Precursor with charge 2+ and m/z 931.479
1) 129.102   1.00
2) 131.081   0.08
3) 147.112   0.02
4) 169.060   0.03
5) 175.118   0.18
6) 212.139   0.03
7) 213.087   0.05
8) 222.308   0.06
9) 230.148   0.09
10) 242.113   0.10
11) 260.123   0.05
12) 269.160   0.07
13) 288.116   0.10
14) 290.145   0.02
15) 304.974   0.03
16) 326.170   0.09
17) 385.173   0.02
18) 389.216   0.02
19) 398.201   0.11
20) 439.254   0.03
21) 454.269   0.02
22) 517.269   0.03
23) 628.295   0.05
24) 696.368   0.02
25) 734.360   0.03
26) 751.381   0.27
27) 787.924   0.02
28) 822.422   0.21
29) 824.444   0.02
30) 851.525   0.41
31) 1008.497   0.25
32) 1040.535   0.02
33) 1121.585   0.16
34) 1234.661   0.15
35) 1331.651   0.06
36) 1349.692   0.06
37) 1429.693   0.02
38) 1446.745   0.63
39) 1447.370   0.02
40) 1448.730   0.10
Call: [Acetyl]-SGTKPDILWAPHQVDR
Probability: 99%
Modified residues: acetylation on the N-terminus
Elemental formula: C83H128N24O25
Calculated mass: 1860.9482 Da
Protein match: GATOR2 complex protein MIOS (Mios, Q8VE19)
Location: 2-17
Species: Mus musculus
Assigned peaks: 175.118 y1, 290.145 y2, 389.216 y3, 517.269 y4, 751.381 y6, 822.422 y7, 1008.497 y8, 1121.585 y9, 1234.661 y10, 1349.692 y11, 1446.745 y12, 787.924 y13++, 288.116 b3, 628.295 b6, 1040.535 b9, 734.360 y6-NH3, 169.060 b2-H2O, 398.201 b4-H2O, 260.123 a3, 212.139 internal TK-H2O, 213.087 internal PD, 230.148 internal TK, 326.170 internal PDI, 439.254 internal PDIL, 696.368 internal PDILWA

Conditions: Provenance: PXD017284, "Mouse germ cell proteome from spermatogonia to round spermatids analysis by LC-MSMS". Sampled organism(s): Mus musculus. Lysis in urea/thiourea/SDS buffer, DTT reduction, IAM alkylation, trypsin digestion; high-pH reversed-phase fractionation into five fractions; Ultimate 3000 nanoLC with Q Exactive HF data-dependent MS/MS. Recorded for this sample: material: male germ cells; fraction: fraction 3. Peptides were produced with trypsin as the protease. Acquisition: HCD on Q Exactive HF.